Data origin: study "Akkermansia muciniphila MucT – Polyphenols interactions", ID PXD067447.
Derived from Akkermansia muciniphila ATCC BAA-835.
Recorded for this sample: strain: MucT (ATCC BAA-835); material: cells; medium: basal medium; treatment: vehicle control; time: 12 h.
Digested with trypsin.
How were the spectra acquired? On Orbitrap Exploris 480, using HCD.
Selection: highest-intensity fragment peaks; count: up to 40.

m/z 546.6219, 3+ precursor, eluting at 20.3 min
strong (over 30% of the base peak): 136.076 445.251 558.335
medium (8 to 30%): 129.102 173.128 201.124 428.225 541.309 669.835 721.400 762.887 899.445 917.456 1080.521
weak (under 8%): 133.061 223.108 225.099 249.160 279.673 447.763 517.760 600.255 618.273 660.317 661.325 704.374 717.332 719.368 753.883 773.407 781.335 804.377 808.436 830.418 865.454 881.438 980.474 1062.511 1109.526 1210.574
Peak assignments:
133.061  y1 +N
445.251  y4 +GRV
558.335  y5 +L
279.673  y5++
721.400  y6 +Y
808.436  y7 +S
865.454  y8 +G
980.474  y9 +D
1109.526  y10 +E
1210.574  y11 +T
669.835  y12++ +K
719.368  y13++ +V
762.887  y14++ +S
201.124  b2 +IS
773.407  b7
830.418  b8 +G
917.456  b9 +S
1080.521  b10 +Y
428.225  y4-NH3
541.309  y5-NH3
704.374  y6-NH3
661.325  y12-NH3++
753.883  y14-H2O++
899.445  b9-H2O
1062.511  b10-H2O
173.128  a2
136.076  imm. Y
Call: ISVKTEDGSYLGRVN (confident, 99%)
Chemical formula: C70H116N20O25; Calculated monoisotopic mass: 1636.8420 Da; Precursor mass error: +1.1 ppm; Matched intensity: 85%; Backbone bonds with an ion: 12 of 14; Protein: Elongation factor P (efp, B2UQH2); Organism: Akkermansia muciniphila; Measured neutral mass: 1636.844 Da